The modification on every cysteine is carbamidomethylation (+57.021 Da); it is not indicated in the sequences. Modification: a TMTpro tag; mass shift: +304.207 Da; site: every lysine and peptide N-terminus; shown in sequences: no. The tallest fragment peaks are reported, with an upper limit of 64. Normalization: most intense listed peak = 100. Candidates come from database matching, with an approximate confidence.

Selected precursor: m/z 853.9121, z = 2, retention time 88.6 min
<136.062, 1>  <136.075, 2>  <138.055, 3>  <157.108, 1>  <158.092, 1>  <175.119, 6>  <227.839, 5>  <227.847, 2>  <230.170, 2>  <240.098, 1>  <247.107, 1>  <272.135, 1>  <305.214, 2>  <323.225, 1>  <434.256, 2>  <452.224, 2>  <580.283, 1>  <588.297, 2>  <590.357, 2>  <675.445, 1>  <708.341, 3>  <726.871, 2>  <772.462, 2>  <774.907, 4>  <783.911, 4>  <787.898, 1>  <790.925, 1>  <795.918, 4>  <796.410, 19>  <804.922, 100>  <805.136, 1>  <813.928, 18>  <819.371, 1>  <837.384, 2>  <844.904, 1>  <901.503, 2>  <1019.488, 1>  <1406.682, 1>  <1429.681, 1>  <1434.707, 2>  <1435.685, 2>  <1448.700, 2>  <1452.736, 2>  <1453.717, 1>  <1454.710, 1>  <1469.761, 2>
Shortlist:
- ERLS[Phospho]EQQYNR (confident)
Modified residues: phosphorylation on S4
Chemical formula: C62[13C]7H113N20[15N]2O26P
Theoretical neutral mass: 1705.8110 Da
Mass error: -0.8 ppm
Explained intensity: 62%
Protein match: Intermembrane lipid transfer protein VPS13B (VPS13B, Q7Z7G8)
Organism: Homo sapiens
Residues whose order the peaks leave open: L3-S4, Y8-N9
Explained peaks: 175.12 -> y1 | 452.22 -> y3 | 580.28 -> y4 | 708.34 -> y5 | 837.38 -> y6 | 434.26 -> b1 | 590.36 -> b2 | 157.11 -> y1-H2O | 158.09 -> y1-NH3 | 272.14 -> y2-NH3 | 819.37 -> y6-H2O | 1019.49 -> y8-H3PO4 | 588.30 -> y9-H3PO4++ | 772.46 -> b4-H3PO4 | 901.50 -> b5-H3PO4 | 675.45 -> a3 | 804.92 -> parent-H3PO4++ | 844.90 -> parent-H2O++ | 136.08 -> immonium Y | 305.21 -> cleaved tag

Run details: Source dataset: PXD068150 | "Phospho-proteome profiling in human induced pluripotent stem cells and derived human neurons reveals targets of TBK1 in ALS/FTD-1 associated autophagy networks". Sample species: Homo sapiens. The digest was prepared with trypsin. Fragmented by HCD.